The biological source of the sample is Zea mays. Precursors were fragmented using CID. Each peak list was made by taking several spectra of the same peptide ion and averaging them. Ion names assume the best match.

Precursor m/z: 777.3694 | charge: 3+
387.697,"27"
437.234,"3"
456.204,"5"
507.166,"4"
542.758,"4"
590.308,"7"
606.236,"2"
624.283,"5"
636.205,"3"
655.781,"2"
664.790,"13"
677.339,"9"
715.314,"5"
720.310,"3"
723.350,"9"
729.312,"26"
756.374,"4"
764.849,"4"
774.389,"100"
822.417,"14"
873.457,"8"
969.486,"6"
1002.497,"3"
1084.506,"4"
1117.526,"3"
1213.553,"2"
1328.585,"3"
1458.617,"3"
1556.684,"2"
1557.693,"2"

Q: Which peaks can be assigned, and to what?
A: [(387.70, "y8^2"), (437.23, "y9^2"), (456.20, "internal-PSGVD"), (507.17, "internal-FDED"), (542.76, "b10^2"), (590.31, "y6"), (624.28, "b6"), (655.78, "b12-H2O^2"), (664.79, "b12^2"), (677.34, "y7"), (720.31, "b13-H2O^2"), (723.35, "b7"), (729.31, "b13^2"), (756.37, "y8-H2O"), (774.39, "y8"), (822.42, "b8"), (873.46, "y9"), (969.49, "b9"), (1002.50, "y10"), (1084.51, "b10"), (1117.53, "y11"), (1213.55, "b11"), (1328.59, "b12"), (1556.68, "b14"), (1557.69, "b14+i")]

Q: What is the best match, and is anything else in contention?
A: AGFPHNVVFDEDEVPSGVDATK [99%]

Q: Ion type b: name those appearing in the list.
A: b6, b7, b8, b9, b10, b11, b12, b13 and b14.

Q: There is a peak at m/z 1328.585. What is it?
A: Ion b12 is the peak at m/z 1328.585: the first 12 residues (AGFPHNVVFDED), charge 1+.

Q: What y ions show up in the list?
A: y6, y7, y8, y9, y10 and y11.

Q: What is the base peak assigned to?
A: It is y8 at m/z 774.389: the last 8 residues (PSGVDATK), charge 1+.